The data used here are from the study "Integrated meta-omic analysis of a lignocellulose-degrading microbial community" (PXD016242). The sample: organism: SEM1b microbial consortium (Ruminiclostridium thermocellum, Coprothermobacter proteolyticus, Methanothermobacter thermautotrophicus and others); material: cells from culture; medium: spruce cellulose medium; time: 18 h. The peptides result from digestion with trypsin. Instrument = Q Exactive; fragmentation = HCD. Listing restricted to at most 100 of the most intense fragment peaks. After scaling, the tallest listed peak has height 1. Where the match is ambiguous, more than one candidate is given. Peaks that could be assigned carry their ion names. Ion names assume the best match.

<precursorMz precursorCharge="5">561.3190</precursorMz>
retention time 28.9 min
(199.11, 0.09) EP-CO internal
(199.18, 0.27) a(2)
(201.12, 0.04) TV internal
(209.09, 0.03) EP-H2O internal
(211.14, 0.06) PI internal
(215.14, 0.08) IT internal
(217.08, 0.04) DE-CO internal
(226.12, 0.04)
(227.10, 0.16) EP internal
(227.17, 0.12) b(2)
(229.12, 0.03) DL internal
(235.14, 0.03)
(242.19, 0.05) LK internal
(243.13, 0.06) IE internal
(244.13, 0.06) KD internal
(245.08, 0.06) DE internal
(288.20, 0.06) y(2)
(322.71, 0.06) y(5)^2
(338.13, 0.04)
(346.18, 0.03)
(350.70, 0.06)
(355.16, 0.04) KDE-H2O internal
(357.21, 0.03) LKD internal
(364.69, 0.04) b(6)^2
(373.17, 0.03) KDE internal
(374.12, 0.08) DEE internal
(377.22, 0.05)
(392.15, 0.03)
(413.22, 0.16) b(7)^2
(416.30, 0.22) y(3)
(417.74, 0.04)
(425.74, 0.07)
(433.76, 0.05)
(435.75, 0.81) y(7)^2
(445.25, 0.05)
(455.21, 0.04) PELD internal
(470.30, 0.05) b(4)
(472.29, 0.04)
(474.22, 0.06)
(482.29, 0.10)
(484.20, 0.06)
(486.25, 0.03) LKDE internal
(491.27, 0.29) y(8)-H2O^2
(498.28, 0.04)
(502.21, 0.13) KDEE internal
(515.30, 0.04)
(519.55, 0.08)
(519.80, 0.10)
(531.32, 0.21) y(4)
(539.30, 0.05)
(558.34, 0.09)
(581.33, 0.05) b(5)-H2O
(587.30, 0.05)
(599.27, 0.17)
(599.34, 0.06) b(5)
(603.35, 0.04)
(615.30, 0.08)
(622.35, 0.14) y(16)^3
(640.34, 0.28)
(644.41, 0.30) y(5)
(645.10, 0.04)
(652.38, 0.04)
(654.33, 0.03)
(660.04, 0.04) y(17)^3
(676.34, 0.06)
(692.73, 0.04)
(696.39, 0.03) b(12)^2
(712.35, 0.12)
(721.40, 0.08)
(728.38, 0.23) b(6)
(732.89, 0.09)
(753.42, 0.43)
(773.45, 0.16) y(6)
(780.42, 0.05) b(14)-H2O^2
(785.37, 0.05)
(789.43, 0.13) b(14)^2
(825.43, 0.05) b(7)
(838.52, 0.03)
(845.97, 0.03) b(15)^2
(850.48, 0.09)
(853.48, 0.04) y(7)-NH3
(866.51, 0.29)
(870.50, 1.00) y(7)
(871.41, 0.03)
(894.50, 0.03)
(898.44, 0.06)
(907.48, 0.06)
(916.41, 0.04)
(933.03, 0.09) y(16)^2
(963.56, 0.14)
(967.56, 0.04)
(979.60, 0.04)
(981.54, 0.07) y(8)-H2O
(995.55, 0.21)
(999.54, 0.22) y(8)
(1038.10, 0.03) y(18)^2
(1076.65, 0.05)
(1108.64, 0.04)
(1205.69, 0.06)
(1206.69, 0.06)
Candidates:
1) ILKDEEPITVRPADLIEPELDKIR, confident
Elemental formula: C125H212N32O40; Cleavages seen: 16 of 23; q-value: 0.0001; Protein: Conserved carboxylase region (Cthe_0701, A3DDA7); Protein positions: 391-414; Measured neutral mass: 2801.559 Da